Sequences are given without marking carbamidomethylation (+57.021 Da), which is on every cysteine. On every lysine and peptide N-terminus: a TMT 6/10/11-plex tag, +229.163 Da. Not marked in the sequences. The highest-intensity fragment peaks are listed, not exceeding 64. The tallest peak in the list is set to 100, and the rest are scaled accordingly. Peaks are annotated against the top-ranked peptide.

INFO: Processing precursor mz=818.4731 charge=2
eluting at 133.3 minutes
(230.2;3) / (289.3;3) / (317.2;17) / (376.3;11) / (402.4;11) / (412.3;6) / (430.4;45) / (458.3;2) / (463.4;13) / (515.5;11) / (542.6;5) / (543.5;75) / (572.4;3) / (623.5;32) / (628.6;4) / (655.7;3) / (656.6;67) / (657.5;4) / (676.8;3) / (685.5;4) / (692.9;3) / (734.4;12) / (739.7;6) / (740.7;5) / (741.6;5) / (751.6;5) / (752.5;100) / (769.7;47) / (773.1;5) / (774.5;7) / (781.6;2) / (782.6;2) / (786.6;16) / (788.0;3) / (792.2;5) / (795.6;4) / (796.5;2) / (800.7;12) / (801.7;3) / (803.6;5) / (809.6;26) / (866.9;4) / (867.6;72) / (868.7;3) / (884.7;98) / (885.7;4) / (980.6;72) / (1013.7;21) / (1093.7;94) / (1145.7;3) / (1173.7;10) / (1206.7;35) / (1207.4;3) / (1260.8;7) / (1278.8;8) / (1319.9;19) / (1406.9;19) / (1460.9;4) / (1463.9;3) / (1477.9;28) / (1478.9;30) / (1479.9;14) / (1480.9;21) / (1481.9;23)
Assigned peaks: 376.3 y1 +K, 463.4 y2 +S, 623.5 y3 +C, 752.5 y4 +E, 867.6 y5 +D, 980.6 y6 +L, 1093.7 y7 +L, 1206.7 y8 +I, 1319.9 y9 +L, 317.2 b1 +S, 430.4 b2 +L, 543.5 b3 +I, 656.6 b4 +L, 769.7 b5 +L, 884.7 b6 +D, 1013.7 b7 +E, 1173.7 b8 +C, 1260.8 b9 +S, 734.4 y4-H2O, 412.3 b2-H2O, 751.6 b5-H2O, 289.3 a1, 402.4 a2, 515.5 a3, 628.6 a4, 741.6 a5, 1145.7 a8, 809.6 prec-H2O(2+), 657.5 b4 iso1, 868.7 y5 iso1, 885.7 b6 iso1
Likeliest peptide: SLILLDECSK
Estimated confidence: 0.99
Other candidates: nothing close
Intensity explained: 78%
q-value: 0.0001
From protein: FAST kinase domain-containing protein 2, mitochondrial (FASTKD2, Q9NYY8)
Taxon: Homo sapiens

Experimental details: The material is from Homo sapiens. Recorded for this sample: run type: fraction series; strain: Jurkat; material: cells; health: T-cell acute lymphoblastic leukemia cell line; time: 4 hours; tmt channels: vehicle (DMSO) x3, ALV1 1 µM, ALV2 1 µM; fraction: 17. Digest: trypsin. MS/MS on Orbitrap Fusion Lumos, fragmentation by CID. The fragment scans are low resolution (about ±0.5 m/z).